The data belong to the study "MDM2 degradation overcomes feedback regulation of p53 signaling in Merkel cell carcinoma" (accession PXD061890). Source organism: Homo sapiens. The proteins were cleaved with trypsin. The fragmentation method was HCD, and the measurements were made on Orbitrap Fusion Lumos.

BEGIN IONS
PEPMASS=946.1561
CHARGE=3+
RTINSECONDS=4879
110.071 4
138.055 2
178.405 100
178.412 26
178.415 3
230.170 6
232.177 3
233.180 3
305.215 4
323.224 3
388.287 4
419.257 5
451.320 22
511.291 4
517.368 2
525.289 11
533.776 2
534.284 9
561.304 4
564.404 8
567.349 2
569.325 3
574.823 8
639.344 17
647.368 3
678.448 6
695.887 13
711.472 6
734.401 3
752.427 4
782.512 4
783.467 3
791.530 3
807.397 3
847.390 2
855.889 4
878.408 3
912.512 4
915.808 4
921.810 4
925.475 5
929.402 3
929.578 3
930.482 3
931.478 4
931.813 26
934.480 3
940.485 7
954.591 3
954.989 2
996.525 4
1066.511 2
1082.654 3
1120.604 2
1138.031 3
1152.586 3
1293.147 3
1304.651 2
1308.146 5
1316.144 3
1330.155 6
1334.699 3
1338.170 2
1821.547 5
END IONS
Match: (+304.21)-NDLSIC(+57.02)GTLHSVDQYLNIK(+304.21) with a calcium ion in place of two protons (+37.947 Da); the site is not settled
Confidence: good, 90%
Fragment assignments:
y1: 451.320
b2: 534.284
y2: 564.404
prec-NH3^3: 940.485
y3: 678.448
b1: 419.257
cleaved tag: 305.215
immonium H: 110.071
y6: 1082.654
y4: 791.530
b4: 734.401
y5: 954.591
b3: 647.368
y8: 1334.699